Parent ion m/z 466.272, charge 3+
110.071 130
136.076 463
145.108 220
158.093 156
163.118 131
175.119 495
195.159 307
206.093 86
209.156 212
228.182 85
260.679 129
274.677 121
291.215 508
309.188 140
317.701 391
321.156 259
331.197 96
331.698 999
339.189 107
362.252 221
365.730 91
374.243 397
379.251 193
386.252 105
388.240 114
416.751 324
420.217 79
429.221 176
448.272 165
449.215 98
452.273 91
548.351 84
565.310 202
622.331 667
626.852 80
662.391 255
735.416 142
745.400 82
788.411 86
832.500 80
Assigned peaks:
175.12	y1 +R
565.31	y5
622.33	y6 +G
735.42	y7 +L
209.16	b1++ +(+144.10)-K(+144.10)
548.35	b2 +M
274.68	b2++
662.39	b3 +N
331.70	b3++
388.24	b4++ +L
832.50	b5 +G
416.75	b5++
158.09	y1-NH3
321.16	y2-NH3
449.22	y4-NH3
136.08	Y immonium
145.11	whole tag
Best match: (+144.10)-K(+144.10)MNLGVGAYR (very strong, 99%)
Formula: C56[13C]6H105N17[15N]2O15S
Calculated mass: 1395.7900 Da
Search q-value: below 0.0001
Source protein: Aspartate aminotransferase, mitochondrial (Got2, P05202)
Location: 59-68
Organism: Mus musculus

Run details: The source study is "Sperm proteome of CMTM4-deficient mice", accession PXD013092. Origin (species): Mus musculus. Sample conditions: material: sperm; itraq mix: Cmtm4 knockout and wild type. Digestion protease: trypsin. Analysis was carried out on Q Exactive.